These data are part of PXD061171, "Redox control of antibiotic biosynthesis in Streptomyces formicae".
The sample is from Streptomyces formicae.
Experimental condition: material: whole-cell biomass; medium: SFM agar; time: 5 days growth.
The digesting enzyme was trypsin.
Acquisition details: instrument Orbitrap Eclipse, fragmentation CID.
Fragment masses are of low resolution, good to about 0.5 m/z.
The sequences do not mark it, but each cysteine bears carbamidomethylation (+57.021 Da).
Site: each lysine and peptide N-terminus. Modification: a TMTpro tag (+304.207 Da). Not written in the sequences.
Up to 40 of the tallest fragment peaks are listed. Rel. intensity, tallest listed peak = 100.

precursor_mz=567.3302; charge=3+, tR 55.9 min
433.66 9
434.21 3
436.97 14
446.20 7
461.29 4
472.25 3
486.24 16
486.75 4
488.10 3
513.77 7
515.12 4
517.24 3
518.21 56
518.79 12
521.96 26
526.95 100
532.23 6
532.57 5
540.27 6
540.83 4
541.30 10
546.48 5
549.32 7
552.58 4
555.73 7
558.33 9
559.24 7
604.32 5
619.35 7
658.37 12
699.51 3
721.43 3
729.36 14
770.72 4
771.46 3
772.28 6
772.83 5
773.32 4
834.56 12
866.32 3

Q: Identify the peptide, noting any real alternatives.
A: TTLTLHAVANAQR
Confidence: 0.99
Could also be: none found

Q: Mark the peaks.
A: y8(2+) at 433.66; b6(2+) at 486.24; y4 at 488.10; b7(2+) at 521.96; y10(2+) at 540.83; y6 at 658.37; b11(2+) at 699.51; b4 at 721.43; y7 at 729.36; b5 at 834.56; y8 at 866.32

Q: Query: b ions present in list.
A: b4, b5, b6, b7 and b11.

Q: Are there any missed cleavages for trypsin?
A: No.